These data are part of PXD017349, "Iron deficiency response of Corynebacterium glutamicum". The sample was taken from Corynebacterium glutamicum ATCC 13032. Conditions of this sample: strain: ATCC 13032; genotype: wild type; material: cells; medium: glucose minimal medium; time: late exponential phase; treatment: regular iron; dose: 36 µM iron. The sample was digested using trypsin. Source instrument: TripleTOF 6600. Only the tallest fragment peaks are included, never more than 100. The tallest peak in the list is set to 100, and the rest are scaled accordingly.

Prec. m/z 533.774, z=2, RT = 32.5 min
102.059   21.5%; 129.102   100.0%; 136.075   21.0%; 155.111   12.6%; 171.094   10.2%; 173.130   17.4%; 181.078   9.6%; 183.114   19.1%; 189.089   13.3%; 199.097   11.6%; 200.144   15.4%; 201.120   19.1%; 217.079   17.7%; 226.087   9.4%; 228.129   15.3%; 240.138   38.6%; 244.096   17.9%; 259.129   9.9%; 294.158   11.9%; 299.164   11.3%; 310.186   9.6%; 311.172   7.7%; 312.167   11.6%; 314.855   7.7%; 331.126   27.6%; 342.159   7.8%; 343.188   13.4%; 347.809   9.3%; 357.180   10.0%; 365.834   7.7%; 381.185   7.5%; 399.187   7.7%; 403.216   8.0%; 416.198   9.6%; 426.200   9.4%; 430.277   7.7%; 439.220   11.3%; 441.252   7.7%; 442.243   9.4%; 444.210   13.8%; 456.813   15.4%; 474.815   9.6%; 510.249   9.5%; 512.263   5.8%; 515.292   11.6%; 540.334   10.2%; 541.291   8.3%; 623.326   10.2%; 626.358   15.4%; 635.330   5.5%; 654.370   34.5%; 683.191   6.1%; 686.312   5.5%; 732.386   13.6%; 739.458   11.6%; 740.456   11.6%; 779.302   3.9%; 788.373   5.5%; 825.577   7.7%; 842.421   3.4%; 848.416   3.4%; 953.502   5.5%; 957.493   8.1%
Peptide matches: {"LSENIAEKY": "90%"}
Modifications: none | Chemical formula: C47H75N11O17 | Theoretical neutral mass: 1065.5342 Da | Matched intensity: 15% | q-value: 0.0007 | Source protein: Acetyltransferases (The isoleucine patch superfamily) (Cgl0143, Q8NU08) | Organism: Corynebacterium glutamicum
Ion assignments:
136.075,imm(Y)
173.130,a2+
183.114,b2-H2O+
201.120,b2+
426.200,b4-H2O+
439.220,y3+
444.210,b4+
510.249,y4+
848.416,y7-H2O+